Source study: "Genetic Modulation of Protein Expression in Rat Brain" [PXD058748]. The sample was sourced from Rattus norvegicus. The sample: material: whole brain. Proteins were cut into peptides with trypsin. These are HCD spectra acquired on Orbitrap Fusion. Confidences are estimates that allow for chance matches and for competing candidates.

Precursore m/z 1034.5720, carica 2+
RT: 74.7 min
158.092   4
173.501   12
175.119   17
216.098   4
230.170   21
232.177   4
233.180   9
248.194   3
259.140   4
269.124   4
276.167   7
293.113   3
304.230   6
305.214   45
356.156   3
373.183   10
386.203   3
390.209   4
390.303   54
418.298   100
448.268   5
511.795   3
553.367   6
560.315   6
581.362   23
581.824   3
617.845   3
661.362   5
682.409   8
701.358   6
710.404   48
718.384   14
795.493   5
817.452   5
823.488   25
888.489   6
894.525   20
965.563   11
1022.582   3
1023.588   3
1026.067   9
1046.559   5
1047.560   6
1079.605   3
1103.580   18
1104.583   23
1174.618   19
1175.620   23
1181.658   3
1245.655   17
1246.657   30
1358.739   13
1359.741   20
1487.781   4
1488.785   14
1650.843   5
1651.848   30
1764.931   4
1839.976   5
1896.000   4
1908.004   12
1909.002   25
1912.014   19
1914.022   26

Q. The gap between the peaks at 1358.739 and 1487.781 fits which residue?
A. That is a gap of 129.042, so it matches glutamate (E) (residue mass 129.043).

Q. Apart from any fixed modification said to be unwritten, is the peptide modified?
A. Modified: yes (a TMTpro tag on the N-terminus).

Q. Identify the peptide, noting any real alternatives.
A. (tmtpro)-IYELAAGGTAVGTGLNTR
Confidence: almost certain

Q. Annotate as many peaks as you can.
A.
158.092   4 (y1-NH3)
173.501   12 (?)
175.119   17 (y1)
216.098   4 (internal NT)
230.170   21 (?)
232.177   4 (?)
233.180   9 (?)
248.194   3 (?)
259.140   4 (y2-NH3)
269.124   4 (?)
276.167   7 (y2)
293.113   3 (internal YE)
304.230   6 (?)
305.214   45 (whole tag)
356.156   3 (?)
373.183   10 (y3-NH3)
386.203   3 (internal TGLN)
390.209   4 (y3)
390.303   54 (a1)
418.298   100 (b1)
448.268   5 (?)
511.795   3 (?)
553.367   6 (a2)
560.315   6 (y5)
581.362   23 (b2)
581.824   3 (?)
617.845   3 (?)
661.362   5 (y6)
682.409   8 (a3)
701.358   6 (y7-NH3)
710.404   48 (b3)
718.384   14 (y7)
795.493   5 (a4)
817.452   5 (y8)
823.488   25 (b4)
888.489   6 (y9)
894.525   20 (b5)
965.563   11 (b6)
1022.582   3 (b7)
1023.588   3 (b7 13C)
1026.067   9 (precursor-NH3^2)
1046.559   5 (y11)
1047.560   6 (y11 13C)
1079.605   3 (b8)
1103.580   18 (y12)
1104.583   23 (y12 13C)
1174.618   19 (y13)
1175.620   23 (y13 13C)
1181.658   3 (?)
1245.655   17 (y14)
1246.657   30 (?)
1358.739   13 (y15)
1359.741   20 (y15 13C)
1487.781   4 (y16)
1488.785   14 (?)
1650.843   5 (y17)
1651.848   30 (?)
1764.931   4 (?)
1839.976   5 (?)
1896.000   4 (?)
1908.004   12 (?)
1909.002   25 (?)
1912.014   19 (?)
1914.022   26 (?)

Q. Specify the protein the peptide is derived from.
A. Fumarate hydratase, mitochondrial (Fh, P14408), residues 266 to 283.

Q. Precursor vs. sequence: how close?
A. That is an error of +0.5 ppm, since the calculated m/z is 1034.5715.